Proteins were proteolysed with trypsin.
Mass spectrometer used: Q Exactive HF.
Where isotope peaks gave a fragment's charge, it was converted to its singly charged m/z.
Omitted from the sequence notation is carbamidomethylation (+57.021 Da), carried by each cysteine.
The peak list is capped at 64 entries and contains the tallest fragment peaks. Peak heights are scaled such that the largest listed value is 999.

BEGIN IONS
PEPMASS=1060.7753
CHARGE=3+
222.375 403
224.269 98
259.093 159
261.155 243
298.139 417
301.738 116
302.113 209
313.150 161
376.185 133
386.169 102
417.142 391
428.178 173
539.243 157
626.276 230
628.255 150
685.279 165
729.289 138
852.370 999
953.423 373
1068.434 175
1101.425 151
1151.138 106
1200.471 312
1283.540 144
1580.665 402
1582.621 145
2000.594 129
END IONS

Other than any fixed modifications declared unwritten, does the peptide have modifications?
Modifications to report: none.

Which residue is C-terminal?
Residue: lysine (K).

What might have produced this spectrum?
  DWDPSQDEQVEEAAPAESQDTPESYDNK (confidence 99%)

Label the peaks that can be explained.
y7 = 852.370, int PAE = 298.139, y14 = 1580.665, b3 = 417.142, y8 = 953.423, b10 = 1200.471, y2 = 261.155, y5 = 626.276, b2 = 302.113, y9 = 1068.434, int DPSQ = 428.178, int PSQDEQ = 685.279, int PSQ = 313.150, int EE = 259.093, y4 = 539.243, b9 = 1101.425, int PAESQD = 628.255, b14-H2O = 1582.621, y11 = 1283.540, b6 = 729.289, y3 = 376.185

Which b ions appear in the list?
b2, b3, b6, b9 and b10.